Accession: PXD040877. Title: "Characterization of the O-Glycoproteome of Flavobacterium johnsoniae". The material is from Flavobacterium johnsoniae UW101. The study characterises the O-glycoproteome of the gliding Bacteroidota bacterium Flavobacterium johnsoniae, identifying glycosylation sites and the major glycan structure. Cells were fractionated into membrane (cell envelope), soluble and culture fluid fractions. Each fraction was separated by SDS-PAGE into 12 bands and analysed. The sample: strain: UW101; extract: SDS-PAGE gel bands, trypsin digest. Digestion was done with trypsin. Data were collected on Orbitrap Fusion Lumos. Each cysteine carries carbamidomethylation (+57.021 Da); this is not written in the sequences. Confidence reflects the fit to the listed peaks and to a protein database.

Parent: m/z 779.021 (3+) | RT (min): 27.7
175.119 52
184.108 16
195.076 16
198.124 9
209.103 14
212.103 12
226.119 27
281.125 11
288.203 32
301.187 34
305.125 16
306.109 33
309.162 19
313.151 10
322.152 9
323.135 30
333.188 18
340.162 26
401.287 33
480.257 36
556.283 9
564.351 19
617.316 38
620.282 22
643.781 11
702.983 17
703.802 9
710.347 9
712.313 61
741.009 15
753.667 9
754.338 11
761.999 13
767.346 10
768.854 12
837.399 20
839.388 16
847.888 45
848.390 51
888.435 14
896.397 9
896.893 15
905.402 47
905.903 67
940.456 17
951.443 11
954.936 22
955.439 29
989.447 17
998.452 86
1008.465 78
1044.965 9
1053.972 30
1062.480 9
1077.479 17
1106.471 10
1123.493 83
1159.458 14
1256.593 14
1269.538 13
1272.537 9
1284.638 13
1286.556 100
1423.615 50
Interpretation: NPQSVDGTIHYDGNGYHFTGR (confidence 0.99)
Modified residues: none | Molecular formula: C101H143N31O34 | Monoisotopic mass: 2334.0414 Da | Organism: Flavobacterium johnsoniae
Marked peaks: 175.119: y1; 333.188: y3; 480.257: y4; 617.316: y5; 309.162: y5 2+; 837.399: y7; 951.443: y8; 1008.465: y9; 1123.493: y10; 1286.556: y11; 643.781: y11 2+; 1423.615: y12; 712.313: y12 2+; 768.854: y13 2+; 847.888: y15 2+; 905.402: y16 2+; 954.936: y17 2+; 998.452: y18 2+; 1062.480: y19 2+; 741.009: y20 3+; 212.103: b2; 340.162: b3; 1106.471: y10-NH3; 1269.538: y11-NH3; 703.802: y12-NH3 2+; 896.397: y16-H2O 2+; 896.893: y16-NH3 2+; 989.447: y18-H2O 2+; 1053.972: y19-NH3 2+; 195.076: b2-NH3; 322.152: b3-H2O; 323.135: b3-NH3; 184.108: a2; 198.124: internal-PQ-CO; 226.119: internal-PQ; 313.151: internal-PQS; 848.390: y15 2+ iso1; 905.903: y16 2+ iso1; 955.439: y17 2+ iso1